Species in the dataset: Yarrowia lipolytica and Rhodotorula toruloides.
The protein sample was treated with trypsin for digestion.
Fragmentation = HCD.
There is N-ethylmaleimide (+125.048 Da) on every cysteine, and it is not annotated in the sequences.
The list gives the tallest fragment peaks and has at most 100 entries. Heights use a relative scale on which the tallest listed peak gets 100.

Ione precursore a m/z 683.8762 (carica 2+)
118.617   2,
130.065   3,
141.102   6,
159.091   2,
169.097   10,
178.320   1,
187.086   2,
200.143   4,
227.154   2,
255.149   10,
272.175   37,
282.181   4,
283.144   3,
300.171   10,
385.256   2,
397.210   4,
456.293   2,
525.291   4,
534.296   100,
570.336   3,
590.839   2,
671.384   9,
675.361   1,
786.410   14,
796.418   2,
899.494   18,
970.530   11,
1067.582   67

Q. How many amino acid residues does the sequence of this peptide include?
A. The peptide has 12 residues.

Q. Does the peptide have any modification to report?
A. Negative.

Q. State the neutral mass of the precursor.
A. The neutral mass is 1365.738 Da, from (m/z − 1.00728) × 2.

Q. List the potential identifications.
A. WLPALDTNALPR [confident, 99%]

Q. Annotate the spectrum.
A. int. PA-CO at 141.102; immonium W at 159.091; int. PA at 169.097; y2-NH3+ at 255.149; y2+ at 272.175; int. LPA at 282.181; b2+ at 300.171; y3+ at 385.256; int. PALD at 397.210; y4+ at 456.293; y10-H2O++ at 525.291; y10++ at 534.296; y5+ at 570.336; y11++ at 590.839; y6+ at 671.384; parent-NH3++ at 675.361; y7+ at 786.410; y8+ at 899.494; y9+ at 970.530; y10+ at 1067.582

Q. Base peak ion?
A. The ion y10++ gives the peak at m/z 534.296; it corresponds to the last 10 residues (PALDTNALPR), charge 2+.

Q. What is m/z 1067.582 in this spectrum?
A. The peak at m/z 1067.582 is assigned to y10+, which represents the last 10 residues (PALDTNALPR), charge 1+.

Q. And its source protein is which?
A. Uncharacterized protein (FGENESH: predicted gene_5.58, A0A0K3CDI3, Rhodotorula toruloides), residues 1370 to 1381 (shared; other genes: 3).

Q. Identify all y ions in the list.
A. y2, y3, y4, y5, y6, y7, y8, y9, y10 and y11.